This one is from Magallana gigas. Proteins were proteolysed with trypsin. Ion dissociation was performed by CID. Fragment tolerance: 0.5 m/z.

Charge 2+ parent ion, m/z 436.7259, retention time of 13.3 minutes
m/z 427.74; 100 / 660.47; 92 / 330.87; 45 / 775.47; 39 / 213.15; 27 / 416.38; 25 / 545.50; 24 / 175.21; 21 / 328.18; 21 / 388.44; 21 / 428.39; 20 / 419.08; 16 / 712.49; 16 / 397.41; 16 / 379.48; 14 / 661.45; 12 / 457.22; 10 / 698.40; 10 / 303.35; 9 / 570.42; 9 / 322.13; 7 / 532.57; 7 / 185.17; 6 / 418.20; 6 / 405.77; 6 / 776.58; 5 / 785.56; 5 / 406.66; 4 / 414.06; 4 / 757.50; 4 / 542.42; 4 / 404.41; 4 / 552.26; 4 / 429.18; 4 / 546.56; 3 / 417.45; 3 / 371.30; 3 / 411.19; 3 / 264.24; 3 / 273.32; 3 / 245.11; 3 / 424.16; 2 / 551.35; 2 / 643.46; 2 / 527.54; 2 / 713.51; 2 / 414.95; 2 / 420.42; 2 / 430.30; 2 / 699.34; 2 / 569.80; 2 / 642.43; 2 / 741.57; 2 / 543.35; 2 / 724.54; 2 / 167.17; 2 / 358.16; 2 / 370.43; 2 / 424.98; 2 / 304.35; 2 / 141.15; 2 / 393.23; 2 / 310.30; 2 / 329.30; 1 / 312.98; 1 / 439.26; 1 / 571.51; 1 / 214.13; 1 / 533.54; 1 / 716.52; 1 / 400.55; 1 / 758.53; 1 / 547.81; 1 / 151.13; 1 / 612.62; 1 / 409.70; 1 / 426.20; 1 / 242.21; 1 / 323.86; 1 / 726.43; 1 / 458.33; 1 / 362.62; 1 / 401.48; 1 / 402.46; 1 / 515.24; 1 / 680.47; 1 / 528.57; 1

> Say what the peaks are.
175.21 [y1], 303.35 [y2], 416.38 [y3], 545.50 [y4], 273.32 [y4(2+)], 660.47 [y5], 330.87 [y5(2+)], 775.47 [y6], 388.44 [y6(2+)], 213.15 [b2], 328.18 [b3], 457.22 [b4], 570.42 [b5], 698.40 [b6], 642.43 [y5-H2O], 643.46 [y5-NH3], 757.50 [y6-H2O], 379.48 [y6-H2O(2+)], 552.26 [b5-H2O], 185.17 [a2], 427.74 [p-H2O(2+)], 417.45 [y3 iso1], 458.33 [b4 iso1], 546.56 [y4 iso1], 571.51 [b5 iso1], 661.45 [y5 iso1], 699.34 [b6 iso1], 758.53 [y6-H2O iso1], 776.58 [y6 iso1]

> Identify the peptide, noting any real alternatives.
PDDELKR 0.99

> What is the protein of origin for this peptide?
Uncharacterized protein (A0A8W8M9W7), residues 207 to 213; it is shared, with other genes numbering 1.